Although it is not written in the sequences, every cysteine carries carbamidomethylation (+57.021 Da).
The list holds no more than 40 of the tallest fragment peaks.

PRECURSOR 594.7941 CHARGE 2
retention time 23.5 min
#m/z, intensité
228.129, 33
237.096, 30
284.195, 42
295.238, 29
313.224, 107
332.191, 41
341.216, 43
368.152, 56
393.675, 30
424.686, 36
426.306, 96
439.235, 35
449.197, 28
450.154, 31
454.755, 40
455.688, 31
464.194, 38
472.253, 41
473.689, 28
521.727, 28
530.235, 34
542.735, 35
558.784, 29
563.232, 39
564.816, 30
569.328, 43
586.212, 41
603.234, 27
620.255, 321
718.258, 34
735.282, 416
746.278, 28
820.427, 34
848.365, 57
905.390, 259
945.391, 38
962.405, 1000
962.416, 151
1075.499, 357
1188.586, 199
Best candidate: ILGGLDGNNCR
Posterior probability: 99%
Mods: only the fixed ones; Theoretical neutral mass: 1187.5717 Da; Mass error: +1.6 ppm; Intensity explained: 51%; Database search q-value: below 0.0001; Precursor neutral mass: 1187.574 Da
What each peak is: 449.197 (y3) | 563.232 (y4) | 620.255 (y5) | 735.282 (y6) | 368.152 (y6^2) | 848.365 (y7) | 424.686 (y7^2) | 905.390 (y8) | 962.416 (y9) | 1075.499 (y10) | 284.195 (b3) | 341.216 (b4) | 569.328 (b6) | 603.234 (y5-17) | 718.258 (y6-17) | 945.391 (y9-17) | 313.224 (a4)

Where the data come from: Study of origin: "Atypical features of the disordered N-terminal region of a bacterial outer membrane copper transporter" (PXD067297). Sample source (organism): Caulobacter vibrioides NA1000. Sample details: strain: NA1000; medium: PYE. enzyme=trypsin. Analysis was carried out on timsTOF Pro.